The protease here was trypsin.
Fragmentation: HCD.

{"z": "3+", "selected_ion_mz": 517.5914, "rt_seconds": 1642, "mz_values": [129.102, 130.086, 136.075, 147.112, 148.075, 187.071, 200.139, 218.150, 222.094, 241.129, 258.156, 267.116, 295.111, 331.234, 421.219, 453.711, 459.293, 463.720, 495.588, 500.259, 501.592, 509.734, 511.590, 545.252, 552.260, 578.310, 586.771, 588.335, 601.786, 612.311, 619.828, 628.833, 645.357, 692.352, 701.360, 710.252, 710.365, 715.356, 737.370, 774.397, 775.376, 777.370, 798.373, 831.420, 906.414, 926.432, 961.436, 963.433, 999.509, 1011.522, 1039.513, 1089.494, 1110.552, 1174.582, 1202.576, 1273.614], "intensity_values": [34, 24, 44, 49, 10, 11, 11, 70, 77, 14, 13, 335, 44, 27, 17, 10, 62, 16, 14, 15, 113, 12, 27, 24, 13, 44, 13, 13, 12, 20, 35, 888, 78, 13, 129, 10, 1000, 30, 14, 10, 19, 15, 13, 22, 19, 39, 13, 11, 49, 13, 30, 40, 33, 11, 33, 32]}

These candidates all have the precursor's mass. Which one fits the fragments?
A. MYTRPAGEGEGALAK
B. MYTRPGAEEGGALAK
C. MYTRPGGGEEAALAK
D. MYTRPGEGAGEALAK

Option A: MYTRPAGEGEGALAK. Ion types: b and y; matched: 19 for A, 16 for B, 10 for C and 12 for D.

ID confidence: confident
Labelled peaks: {"147.11": "y1", "218.15": "y2", "331.23": "y3", "459.29": "y5", "588.34": "y6", "645.36": "y7", "774.40": "y8", "831.42": "y9", "999.51": "y11", "500.26": "y11 2+", "578.31": "y12 2+", "628.83": "y13 2+", "710.37": "y14 2+", "295.11": "b2", "552.26": "b4", "777.37": "b7", "906.41": "b8", "453.71": "b8 2+", "963.43": "b9", "129.10": "y1-H2O", "130.09": "y1-NH3", "200.14": "y2-H2O", "619.83": "y13-H2O 2+", "701.36": "y14-H2O 2+", "267.12": "a2", "511.59": "prec-H2O 3+", "187.07": "int. GE", "258.16": "int. TR", "421.22": "int. YTR", "136.08": "imm Y"}